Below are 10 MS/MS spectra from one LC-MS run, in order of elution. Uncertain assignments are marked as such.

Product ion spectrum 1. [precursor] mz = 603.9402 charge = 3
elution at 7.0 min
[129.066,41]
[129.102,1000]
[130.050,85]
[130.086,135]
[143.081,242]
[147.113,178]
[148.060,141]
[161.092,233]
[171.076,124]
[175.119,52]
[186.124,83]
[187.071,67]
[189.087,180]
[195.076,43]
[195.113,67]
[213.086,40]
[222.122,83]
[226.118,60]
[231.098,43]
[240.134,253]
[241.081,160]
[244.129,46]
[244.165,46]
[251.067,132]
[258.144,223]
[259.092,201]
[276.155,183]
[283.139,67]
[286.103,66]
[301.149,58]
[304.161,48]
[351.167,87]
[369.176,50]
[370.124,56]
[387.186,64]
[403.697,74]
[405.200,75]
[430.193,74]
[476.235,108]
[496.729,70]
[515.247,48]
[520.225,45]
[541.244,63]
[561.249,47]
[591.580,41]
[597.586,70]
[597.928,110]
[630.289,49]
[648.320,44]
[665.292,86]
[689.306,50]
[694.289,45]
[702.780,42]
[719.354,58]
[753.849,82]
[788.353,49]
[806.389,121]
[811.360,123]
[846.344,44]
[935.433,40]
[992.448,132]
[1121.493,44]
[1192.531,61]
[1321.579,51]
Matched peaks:
ion	m/z
y1-18	129.102
y1-17	130.086
y1	147.113
a2	161.092
b2-18	171.076
b2	189.087
y2-18	258.144
y2	276.155
b3-18	286.103
internal DGK	301.149
y3-18	387.186
y7^2	403.697
y3	405.200
y4	476.235
y9^2	496.729
y15^3	541.244
y10^2	561.249
precursor-18^3	597.928
b7	689.306
y6	719.354
y14^2	753.849
y7	806.389
y15^2	811.360
y8	935.433
y9	992.448
y10	1121.493
y12	1321.579
Call: STDGKE[Methyl]GEGESDKAEEK, probability 60%; STDGKEGE[Methyl]GESDKAEEK, probability 10%; STDGK[Methyl]EGEGESDKAEEK, probability 5%; anything else, probability 25%
Observed mass: 1808.799 Da

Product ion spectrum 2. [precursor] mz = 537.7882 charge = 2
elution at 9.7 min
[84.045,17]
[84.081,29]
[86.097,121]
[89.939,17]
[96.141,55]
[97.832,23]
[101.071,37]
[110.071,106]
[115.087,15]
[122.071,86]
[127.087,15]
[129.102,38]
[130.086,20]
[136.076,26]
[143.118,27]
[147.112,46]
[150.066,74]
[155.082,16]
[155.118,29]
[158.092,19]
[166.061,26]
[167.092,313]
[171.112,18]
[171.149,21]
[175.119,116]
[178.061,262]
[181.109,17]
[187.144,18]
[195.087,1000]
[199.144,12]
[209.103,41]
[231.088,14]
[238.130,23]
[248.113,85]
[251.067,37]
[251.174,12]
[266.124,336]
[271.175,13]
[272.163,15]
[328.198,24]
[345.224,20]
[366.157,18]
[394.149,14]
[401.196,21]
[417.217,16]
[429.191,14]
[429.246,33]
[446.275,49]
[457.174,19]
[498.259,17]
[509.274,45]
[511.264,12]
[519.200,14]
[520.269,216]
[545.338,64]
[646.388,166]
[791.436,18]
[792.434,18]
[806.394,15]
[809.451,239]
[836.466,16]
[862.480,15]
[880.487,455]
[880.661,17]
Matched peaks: none
Call: unassigned
Observed mass: 1073.562 Da

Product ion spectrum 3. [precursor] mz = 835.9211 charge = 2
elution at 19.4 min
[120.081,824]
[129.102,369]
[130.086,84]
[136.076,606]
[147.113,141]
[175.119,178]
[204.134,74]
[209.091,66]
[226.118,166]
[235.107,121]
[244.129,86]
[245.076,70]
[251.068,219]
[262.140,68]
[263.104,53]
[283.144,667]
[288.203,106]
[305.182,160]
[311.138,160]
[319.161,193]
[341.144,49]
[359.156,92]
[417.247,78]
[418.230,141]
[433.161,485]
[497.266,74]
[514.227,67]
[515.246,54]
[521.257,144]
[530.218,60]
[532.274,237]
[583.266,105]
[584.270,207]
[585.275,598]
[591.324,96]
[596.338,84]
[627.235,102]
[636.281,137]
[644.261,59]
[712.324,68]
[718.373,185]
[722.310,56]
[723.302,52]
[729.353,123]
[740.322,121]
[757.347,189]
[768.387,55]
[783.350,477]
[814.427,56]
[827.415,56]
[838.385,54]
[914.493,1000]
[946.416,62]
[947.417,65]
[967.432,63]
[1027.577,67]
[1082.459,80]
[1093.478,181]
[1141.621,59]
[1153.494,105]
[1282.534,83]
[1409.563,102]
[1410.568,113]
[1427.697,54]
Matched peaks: none
Call: no reliable match
Observed mass: 1669.828 Da

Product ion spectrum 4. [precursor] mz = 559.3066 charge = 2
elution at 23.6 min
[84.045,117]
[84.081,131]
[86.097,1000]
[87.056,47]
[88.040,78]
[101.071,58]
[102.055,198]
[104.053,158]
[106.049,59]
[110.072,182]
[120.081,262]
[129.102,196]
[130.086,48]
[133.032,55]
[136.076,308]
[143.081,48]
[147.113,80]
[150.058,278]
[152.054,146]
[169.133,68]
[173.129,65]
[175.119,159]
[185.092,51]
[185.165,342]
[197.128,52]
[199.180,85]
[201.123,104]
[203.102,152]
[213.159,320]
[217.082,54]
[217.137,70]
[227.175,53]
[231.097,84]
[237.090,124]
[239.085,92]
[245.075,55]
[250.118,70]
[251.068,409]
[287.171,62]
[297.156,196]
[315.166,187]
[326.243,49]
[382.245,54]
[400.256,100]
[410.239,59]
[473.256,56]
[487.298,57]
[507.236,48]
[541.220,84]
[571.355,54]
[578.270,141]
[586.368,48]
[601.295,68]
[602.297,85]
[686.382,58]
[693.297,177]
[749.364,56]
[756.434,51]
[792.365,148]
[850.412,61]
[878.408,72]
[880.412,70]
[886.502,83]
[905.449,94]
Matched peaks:
ion	m/z
immonium E-18	84.045
immonium L/I	86.097
immonium D	88.040
immonium E	102.055
y1	175.119
a2	203.102
b2	231.097
y5	571.355
y6	686.382
y8	886.502
Call: TESLDSLPVR at M+1, probability 45%; anything else, probability 55%
Observed mass: 1116.599 Da (M+1 peak)

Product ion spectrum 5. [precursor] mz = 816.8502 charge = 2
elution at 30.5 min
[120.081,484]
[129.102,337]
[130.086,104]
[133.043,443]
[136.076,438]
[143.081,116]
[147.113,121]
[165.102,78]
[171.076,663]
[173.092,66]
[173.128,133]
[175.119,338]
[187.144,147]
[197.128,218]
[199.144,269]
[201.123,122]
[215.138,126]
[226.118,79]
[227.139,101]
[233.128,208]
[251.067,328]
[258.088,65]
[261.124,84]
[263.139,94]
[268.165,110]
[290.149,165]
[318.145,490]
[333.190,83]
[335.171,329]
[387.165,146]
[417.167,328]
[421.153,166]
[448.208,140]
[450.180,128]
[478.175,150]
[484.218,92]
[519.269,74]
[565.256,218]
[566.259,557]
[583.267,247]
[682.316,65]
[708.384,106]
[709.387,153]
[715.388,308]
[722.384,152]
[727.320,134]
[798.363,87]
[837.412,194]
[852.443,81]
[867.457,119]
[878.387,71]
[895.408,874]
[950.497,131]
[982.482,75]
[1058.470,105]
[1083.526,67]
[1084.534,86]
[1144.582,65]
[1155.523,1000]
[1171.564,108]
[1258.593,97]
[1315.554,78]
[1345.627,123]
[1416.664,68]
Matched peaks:
ion	m/z
immonium F	120.081
immonium C(cam)	133.043
immonium Y	136.076
a2	143.081
b2	171.076
internal AT	173.092
y1	175.119
internal PAG	226.118
internal PY-28	233.128
internal C[Carbamidomethyl]P	258.088
internal PY	261.124
a3	290.149
b3	318.145
internal C[Carbamidomethyl]PY	421.153
y8^2	448.208
a4	450.180
b4	478.175
y6	727.320
y7	798.363
y8-17	878.387
y8	895.408
y9	1058.470
y10	1155.523
y11	1315.554
Call: [Delta:H(2)C(2)]-SGFC[Carbamidomethyl]PYPAGATC[Carbamidomethyl]YR, probability 85%; anything else, probability 15%
Modifications: an acetaldehyde adduct on the N-terminus, carbamidomethylation on C4 and carbamidomethylation on C12
Explained intensity: 51%
Observed mass: 1631.686 Da

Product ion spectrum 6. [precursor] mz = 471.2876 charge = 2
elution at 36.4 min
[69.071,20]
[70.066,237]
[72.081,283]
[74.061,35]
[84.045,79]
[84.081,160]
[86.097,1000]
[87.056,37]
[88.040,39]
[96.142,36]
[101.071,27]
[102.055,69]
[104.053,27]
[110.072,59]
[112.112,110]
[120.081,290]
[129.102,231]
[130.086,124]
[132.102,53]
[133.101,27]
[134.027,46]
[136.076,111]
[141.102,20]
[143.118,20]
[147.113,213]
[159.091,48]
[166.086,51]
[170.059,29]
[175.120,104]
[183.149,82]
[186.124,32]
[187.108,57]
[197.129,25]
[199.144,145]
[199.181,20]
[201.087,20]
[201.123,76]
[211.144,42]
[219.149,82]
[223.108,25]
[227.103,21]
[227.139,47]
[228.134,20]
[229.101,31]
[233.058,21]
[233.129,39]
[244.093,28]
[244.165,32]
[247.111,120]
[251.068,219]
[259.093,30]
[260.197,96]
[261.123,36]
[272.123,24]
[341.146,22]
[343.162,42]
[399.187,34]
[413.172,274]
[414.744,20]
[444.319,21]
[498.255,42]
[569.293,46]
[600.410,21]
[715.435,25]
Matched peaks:
ion	m/z
immonium V	72.081
immonium K-17	84.081
immonium L/I	86.097
immonium D	88.040
a1	112.112
y1-18	129.102
y1-17	130.086
y1	147.113
a2	199.144
b2	227.139
internal GVA	228.134
y2	260.197
internal DGV	272.123
internal DGVA	343.162
b4	399.187
y4	444.319
b5	498.255
b6	569.293
y6	600.410
y7	715.435
Call: [Delta:H(2)C(2)]-LSDGVAILK, probability 85%; anything else, probability 15%
Modifications: an acetaldehyde adduct on the N-terminus
Explained intensity: 49%
Observed mass: 940.561 Da

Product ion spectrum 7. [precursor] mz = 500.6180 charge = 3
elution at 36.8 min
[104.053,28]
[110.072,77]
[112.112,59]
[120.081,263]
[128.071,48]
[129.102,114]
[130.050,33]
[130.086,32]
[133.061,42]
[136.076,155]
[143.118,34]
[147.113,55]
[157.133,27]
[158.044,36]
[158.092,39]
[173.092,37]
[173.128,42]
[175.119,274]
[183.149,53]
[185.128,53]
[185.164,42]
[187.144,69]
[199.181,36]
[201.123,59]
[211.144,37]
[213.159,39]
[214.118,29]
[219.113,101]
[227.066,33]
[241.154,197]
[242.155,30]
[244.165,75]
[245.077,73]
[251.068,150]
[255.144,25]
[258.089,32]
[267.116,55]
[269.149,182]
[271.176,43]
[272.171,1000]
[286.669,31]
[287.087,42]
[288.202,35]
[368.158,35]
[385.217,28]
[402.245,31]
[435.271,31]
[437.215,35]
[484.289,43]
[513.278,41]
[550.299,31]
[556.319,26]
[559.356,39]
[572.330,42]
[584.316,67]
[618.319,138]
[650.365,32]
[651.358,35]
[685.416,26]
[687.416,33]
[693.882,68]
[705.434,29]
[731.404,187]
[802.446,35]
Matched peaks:
ion	m/z
y1-17	158.092
y1	175.119
y2-17	271.176
y2	288.202
b3	385.217
b4	513.278
a5	556.319
y5	559.356
b5	584.316
y7	687.416
y8	802.446
Call: RIDQALDGASALIR at M+1, probability 90%
Modifications: none
Molecular formula: C63H111N21O21
Explained intensity: 13%
Observed mass: 1498.832 Da (M+1 peak)

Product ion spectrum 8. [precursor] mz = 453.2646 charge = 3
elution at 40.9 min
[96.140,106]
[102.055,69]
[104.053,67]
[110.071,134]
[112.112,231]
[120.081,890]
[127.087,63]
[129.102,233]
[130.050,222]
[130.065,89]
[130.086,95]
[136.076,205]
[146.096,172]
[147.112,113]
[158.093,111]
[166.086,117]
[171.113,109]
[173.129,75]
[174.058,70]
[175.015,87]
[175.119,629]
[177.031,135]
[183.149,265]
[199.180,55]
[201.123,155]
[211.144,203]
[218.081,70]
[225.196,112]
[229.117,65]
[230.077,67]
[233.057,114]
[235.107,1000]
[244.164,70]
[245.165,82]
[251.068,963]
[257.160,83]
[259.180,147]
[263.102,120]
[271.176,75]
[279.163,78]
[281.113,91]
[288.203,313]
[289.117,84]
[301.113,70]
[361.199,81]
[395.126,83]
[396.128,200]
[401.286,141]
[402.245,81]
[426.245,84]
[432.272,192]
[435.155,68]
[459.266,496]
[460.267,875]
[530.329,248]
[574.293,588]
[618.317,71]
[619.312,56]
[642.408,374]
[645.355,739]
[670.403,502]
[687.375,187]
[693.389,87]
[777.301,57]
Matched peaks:
ion	m/z
immonium F	120.081
y1-17	158.093
y1	175.119
internal DGG	230.077
y2-17	257.160
b5^2	279.163
internal DGGA	301.113
b3	361.199
y4	402.245
a4	432.272
y5	459.266
b4	460.267
y6	574.293
a6	642.408
b6	670.403
y7	687.375
Call: RFGVPLLDGGAVR at M+1, probability 99%
Modifications: none
Molecular formula: C61H101N19O16
Explained intensity: 39%
Observed mass: 1356.772 Da (M+1 peak)

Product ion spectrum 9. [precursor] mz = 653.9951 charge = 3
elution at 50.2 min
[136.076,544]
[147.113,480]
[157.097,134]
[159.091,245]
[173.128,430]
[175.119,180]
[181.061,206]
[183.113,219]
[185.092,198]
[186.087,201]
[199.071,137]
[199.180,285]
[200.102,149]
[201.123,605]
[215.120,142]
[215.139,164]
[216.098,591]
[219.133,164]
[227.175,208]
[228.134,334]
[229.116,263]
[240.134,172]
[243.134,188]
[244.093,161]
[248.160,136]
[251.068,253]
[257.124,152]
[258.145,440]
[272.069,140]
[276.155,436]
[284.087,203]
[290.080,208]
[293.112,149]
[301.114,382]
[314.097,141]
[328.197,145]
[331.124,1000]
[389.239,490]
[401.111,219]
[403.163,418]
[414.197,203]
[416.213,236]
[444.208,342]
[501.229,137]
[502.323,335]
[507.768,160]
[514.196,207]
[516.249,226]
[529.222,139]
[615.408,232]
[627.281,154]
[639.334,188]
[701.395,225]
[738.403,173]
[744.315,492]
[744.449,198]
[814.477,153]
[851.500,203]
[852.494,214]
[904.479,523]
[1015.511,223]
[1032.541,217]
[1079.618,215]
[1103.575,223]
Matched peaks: none
Call: no peptide assigned
Observed mass: 1958.963 Da

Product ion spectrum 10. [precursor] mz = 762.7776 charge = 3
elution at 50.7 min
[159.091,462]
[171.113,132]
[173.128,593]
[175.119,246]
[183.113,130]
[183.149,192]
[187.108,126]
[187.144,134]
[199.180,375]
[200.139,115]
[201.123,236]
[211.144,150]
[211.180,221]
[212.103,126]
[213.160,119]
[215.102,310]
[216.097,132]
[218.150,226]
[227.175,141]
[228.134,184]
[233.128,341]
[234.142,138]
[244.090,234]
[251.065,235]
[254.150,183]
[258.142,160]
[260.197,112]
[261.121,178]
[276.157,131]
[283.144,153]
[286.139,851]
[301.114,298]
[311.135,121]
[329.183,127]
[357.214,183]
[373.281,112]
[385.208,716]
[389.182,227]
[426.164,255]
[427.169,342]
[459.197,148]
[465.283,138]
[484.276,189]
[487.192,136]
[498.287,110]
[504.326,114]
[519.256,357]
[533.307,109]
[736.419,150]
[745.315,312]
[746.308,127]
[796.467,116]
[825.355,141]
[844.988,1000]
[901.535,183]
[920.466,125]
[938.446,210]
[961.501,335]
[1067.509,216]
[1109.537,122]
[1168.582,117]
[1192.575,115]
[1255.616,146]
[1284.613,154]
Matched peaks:
ion	m/z
a2	187.108
y2-18	200.139
y2-17	201.123
b2	215.102
y2	218.150
a3	258.142
b3	286.139
y3-18	329.183
a4	357.214
b4	385.208
b5	484.276
y16^2	796.467
y17^2	844.988
y18^2	901.535
Call: VDAVVIPPLPARPIVTASAAEAK at M+1, probability 90%
Modifications: none
Molecular formula: C104H177N27O30
Explained intensity: 32%
Observed mass: 2285.311 Da (M+1 peak)

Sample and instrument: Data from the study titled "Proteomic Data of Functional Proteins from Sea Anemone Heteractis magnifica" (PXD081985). Proteins of the sea anemone Heteractis magnifica tentacle and column were profiled by integrating transcriptome and shotgun proteomics to catalogue venom and functional protein families. This deposit holds tissue proteome runs; the tissues were compared descriptively. Enzymatic digestion was performed using trypsin. Run on Q Exactive, fragmented with HCD.